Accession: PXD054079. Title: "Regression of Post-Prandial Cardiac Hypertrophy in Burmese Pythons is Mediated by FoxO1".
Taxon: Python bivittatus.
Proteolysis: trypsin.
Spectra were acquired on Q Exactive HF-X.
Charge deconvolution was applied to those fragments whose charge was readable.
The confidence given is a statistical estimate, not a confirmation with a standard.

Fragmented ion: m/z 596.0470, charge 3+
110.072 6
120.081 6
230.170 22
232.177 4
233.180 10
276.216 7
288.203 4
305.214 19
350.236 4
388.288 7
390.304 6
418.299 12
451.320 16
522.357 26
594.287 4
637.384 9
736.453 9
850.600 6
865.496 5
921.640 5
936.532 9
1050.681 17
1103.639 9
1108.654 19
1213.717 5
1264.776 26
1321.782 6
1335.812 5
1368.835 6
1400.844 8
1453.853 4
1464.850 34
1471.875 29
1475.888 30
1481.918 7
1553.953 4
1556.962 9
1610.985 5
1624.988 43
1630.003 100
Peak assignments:
| m/z | ion |
|---|---|
| 451.320 | y1 +K[TMTpro] |
| 522.357 | y2 +A |
| 637.384 | y3 +D |
| 736.453 | y4 +V |
| 865.496 | y5 +E |
| 936.532 | y6 +A |
| 1368.835 | y7 +K[TMTpro] |
| 418.299 | b1 +[TMTpro]-L |
| 850.600 | b2 +K[TMTpro] |
| 921.640 | b3 +A |
| 1050.681 | b4 +E |
| 1264.776 | b6 +VD |
| 1335.812 | b7 +A |
| 390.304 | a1 |
| 305.214 | whole tag |
Suggested sequence: [TMTpro]-LK[TMTpro]AEVDAK[TMTpro] (prob. 99%)
Modifications: a TMTpro tag on the N-terminus, a TMTpro tag on K2 and a TMTpro tag on K8
Error: +0.6 ppm
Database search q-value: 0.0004
Protein: Myomesin-3 (MYOM3, A0A9F2N3M7)
Measured neutral mass: 1785.119 Da
Stretches of unproven order: none